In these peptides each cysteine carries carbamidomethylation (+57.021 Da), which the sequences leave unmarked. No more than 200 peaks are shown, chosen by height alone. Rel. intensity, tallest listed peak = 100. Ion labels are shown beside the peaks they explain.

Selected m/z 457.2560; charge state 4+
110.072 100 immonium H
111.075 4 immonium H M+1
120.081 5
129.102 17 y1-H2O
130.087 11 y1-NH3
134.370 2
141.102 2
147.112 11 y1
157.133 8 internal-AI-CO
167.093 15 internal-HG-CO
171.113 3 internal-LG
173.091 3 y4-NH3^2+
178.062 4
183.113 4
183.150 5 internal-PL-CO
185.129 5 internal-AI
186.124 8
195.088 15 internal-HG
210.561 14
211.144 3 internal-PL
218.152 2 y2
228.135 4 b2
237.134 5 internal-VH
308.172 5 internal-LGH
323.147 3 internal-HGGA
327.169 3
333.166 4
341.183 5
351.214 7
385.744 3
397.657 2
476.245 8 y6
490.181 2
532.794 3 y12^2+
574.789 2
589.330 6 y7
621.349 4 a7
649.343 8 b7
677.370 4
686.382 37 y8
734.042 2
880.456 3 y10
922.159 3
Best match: LNVHGGAIALGHPLGGSGAK
Est. probability: 90%
PTMs: none; Precursor error: -0.5 ppm; Explained intensity: 79%; Bonds covered: 9 of 19; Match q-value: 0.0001; Organism: Cupriavidus necator; Order not shown by the fragments: L1-N2, V3-A7, A9-L10, G11-H12, G15-G18

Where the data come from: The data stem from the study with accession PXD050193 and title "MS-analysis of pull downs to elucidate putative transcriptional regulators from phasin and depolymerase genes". Organism of origin: Cupriavidus necator H16. Proteins were proteolysed with trypsin. MS/MS acquired on Q Exactive HF. Fragment m/z values are singly charged equivalents where a charge could be assigned, and as recorded otherwise.